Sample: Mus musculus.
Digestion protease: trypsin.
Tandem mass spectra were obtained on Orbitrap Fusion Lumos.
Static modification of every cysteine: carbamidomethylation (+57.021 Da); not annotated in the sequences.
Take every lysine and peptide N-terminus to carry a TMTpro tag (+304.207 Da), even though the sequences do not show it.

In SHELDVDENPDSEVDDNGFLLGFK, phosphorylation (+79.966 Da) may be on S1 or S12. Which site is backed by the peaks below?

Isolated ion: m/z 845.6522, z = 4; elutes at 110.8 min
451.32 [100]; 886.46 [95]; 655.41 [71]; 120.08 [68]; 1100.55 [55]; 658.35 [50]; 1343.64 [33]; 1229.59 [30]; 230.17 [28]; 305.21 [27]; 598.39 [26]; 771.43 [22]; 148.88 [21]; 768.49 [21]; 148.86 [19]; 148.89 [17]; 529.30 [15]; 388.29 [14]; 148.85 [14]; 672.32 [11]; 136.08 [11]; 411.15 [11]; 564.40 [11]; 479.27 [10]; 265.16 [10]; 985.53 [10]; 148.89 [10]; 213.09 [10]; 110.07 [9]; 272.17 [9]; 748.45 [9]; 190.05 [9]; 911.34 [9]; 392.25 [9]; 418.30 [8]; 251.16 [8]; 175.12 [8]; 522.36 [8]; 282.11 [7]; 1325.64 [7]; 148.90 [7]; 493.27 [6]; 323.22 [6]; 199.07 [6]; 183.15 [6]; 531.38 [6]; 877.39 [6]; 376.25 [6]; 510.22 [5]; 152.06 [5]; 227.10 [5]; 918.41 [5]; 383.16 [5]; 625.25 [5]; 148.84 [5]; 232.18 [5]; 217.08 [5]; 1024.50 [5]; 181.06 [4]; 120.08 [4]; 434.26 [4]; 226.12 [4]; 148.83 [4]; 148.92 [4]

The location is S12: SHELDVDENPDS(+79.97)EVDDNGFLLGFK. Ion(s) b3 at 658.35, b5 at 886.46 and b9 at 1343.64: match for S12, no match for S1.

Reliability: confident
What each peak is: {"451.32": "y1", "598.39": "y2", "655.41": "y3", "768.49": "y4", "392.25": "b1", "529.30": "b2", "265.16": "b2²⁺", "658.35": "b3", "771.43": "b4", "886.46": "b5", "985.53": "b6", "493.27": "b6²⁺", "1100.55": "b7", "1229.59": "b8", "1343.64": "b9", "672.32": "b9²⁺", "1325.64": "b9-H2O", "877.39": "b13-H3PO4²⁺", "213.09": "internal PD", "110.07": "immonium H", "120.08": "immonium F", "305.21": "whole tag"}